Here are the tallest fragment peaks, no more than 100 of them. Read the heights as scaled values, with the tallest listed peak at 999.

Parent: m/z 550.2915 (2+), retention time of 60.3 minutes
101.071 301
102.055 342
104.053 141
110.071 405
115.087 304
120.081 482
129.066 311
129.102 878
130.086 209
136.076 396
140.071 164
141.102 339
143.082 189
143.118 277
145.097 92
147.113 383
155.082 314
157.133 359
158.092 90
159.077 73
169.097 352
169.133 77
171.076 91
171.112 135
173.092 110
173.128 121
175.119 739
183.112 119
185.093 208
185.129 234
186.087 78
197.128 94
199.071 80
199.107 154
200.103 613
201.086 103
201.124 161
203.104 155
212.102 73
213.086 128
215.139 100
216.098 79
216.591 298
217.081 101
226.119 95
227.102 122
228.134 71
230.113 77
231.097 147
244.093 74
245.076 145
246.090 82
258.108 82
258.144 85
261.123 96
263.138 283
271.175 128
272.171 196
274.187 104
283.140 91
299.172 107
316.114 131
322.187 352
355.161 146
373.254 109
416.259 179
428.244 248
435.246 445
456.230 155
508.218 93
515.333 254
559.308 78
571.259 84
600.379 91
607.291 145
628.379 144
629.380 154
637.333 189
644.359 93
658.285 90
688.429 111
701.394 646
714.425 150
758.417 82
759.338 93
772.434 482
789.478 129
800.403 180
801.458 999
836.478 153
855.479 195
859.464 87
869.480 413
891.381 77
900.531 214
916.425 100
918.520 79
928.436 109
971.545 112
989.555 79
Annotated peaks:
  175.12 y1 +R
  274.19 y2 +V
  416.26 y4 +AA
  515.33 y5 +V
  701.39 y7 +GE
  772.43 y8 +A
  869.48 y9 +P
  435.25 y9^2
  231.10 b2 +ET
  158.09 y1-17
  213.09 b2-18
  102.06 a1
  203.10 a2
  226.12 int. PAG
  258.11 int. AGE
  355.16 int. PAGE
Rank 1: ETPAGEVAAVR
Conf.: 99%
Mods: none
Elemental formula: C46H78N14O17
Monoisotopic mass: 1098.5669 Da
Matched intensity: 22%
Bonds covered: 7 of 10
Protein: Adhesion G protein-coupled receptor B1 (ADGRB1, O14514)
Protein positions: 593-603
Organism: Homo sapiens
Stretches of unproven order: E1-T2, G5-E6

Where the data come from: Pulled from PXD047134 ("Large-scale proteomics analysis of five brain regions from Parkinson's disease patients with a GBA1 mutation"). This one is from Homo sapiens. Sample details: material: brain tissue; clinical group: idiopathic Parkinson's disease. Enzyme: trypsin. Instrument = Q Exactive HF; fragmentation = HCD.